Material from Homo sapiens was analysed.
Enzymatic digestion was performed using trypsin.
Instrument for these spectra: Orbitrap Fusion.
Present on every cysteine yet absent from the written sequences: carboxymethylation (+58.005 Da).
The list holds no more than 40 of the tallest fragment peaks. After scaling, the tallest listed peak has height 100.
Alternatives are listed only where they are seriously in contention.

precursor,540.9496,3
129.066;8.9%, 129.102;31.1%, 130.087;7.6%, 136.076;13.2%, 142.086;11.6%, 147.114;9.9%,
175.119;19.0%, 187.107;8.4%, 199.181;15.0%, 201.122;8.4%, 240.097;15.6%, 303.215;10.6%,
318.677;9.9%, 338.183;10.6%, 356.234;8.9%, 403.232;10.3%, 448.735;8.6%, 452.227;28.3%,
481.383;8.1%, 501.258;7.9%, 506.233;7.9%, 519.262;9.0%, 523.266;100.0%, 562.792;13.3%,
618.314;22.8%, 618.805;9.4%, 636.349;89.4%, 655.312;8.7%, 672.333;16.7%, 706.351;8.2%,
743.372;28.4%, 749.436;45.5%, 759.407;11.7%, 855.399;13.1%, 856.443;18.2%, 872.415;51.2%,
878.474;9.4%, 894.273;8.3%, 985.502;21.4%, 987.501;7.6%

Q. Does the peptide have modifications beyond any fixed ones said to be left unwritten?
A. No, none to report.

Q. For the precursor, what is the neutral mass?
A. 1619.827 Da, i.e. (m/z − 1.00728) × 3.

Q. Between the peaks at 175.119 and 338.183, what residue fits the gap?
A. Gap 163.064: tyrosine (Y), residue mass 163.063.

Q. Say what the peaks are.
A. y1 +R 175.119 | y2 +Y 338.183 | y3 +N 452.227 | y4 +A 523.266 | y5 +L 636.349 | y5++ 318.677 | y6 +I 749.436 | y7 +E 878.474 | b3 +KVQ 356.234 | b6 +DSN 672.333 | b7 +A 743.372 | b8 +E 872.415 | b9 +I 985.502 | y4-NH3 506.233 | b6-NH3 655.312 | b8-NH3 855.399 | imm. Y 136.076

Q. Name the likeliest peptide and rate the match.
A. {"KVQDSNAEILANYR": "secure"}